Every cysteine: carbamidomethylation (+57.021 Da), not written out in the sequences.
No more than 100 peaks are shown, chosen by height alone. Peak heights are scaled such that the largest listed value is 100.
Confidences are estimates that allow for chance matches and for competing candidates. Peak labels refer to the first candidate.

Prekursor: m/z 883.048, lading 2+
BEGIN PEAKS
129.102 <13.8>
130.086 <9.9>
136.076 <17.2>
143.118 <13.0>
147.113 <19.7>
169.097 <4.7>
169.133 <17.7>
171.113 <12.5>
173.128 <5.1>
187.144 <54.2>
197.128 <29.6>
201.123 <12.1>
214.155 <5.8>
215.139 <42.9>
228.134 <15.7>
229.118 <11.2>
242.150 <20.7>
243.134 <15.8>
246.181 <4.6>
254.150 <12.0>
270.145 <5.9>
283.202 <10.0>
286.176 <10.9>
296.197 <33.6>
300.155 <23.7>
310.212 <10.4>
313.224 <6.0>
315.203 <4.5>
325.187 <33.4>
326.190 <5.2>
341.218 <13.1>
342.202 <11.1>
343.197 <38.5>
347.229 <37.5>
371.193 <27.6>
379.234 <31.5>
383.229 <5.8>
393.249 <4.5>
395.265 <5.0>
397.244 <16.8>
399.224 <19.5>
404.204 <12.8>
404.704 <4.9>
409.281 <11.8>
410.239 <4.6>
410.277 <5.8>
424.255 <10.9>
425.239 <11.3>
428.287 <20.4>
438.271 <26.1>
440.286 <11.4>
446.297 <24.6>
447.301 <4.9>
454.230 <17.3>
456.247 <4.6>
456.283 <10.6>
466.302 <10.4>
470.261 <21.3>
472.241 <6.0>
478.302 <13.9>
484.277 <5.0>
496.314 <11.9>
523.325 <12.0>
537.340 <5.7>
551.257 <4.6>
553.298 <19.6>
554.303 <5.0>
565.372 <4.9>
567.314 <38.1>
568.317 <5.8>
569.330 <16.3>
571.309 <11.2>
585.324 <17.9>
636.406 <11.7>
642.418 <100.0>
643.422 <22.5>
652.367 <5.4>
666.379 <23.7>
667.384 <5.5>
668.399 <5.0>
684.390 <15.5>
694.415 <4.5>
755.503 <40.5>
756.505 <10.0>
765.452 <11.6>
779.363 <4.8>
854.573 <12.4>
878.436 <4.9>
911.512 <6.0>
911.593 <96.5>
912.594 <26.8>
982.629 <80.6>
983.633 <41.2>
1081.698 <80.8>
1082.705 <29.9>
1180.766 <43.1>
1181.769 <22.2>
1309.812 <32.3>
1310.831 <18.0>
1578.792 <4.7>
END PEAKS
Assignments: 147.113 y1, 246.181 y2, 347.229 y3, 446.297 y4, 642.418 y6, 755.503 y7, 854.573 y8, 911.593 y9, 982.629 y10, 1081.698 y11, 1180.766 y12, 1309.812 y13, 215.139 b2, 286.176 b3, 343.197 b4, 456.283 b5, 585.324 b6, 684.390 b7, 911.512 b10, 129.102 y1-H2O, 130.086 y1-NH3, 428.287 y4-H2O, 197.128 b2-H2O, 325.187 b4-H2O, 438.271 b5-H2O, 567.314 b6-H2O, 666.379 b7-H2O, 765.452 b8-H2O, 187.144 a2, 315.203 a4, 143.118 internal-GL-CO, 171.113 internal-GL, 173.128 internal-VT-CO, 201.123 internal-VT, 228.134 internal-VAG, 229.118 internal-EV, 242.150 internal-IAG, 243.134 internal-LE, 296.197 internal-PVV, 300.155 internal-GLE, 310.212 internal-VLP, 341.218 internal-AGVL, 342.202 internal-LEV, 371.193 internal-AGLE, 397.244 internal-PVVT, 399.224 internal-GLEV, 409.281 internal-VLPV, 496.314 internal-PVVTV, 326.190 b4-H2O isotope, 447.301 y4 isotope, 568.317 b6-H2O isotope, 643.422 y6 isotope, 667.384 b7-H2O isotope, 756.505 y7 isotope, 912.594 y9 isotope, 983.633 y10 isotope, 1082.705 y11 isotope, 1181.769 y12 isotope
Matches:
* TIAGLEVVAGVLPVVTVK: very high, 99%
Molecular formula: C82H145N19O23
Explained intensity: 78%
Bond coverage: 15 of 17
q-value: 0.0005
Neutral mass: 1764.081 Da

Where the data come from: The proteins had been digested by trypsin. Acquisition details: instrument Q Exactive, fragmentation HCD.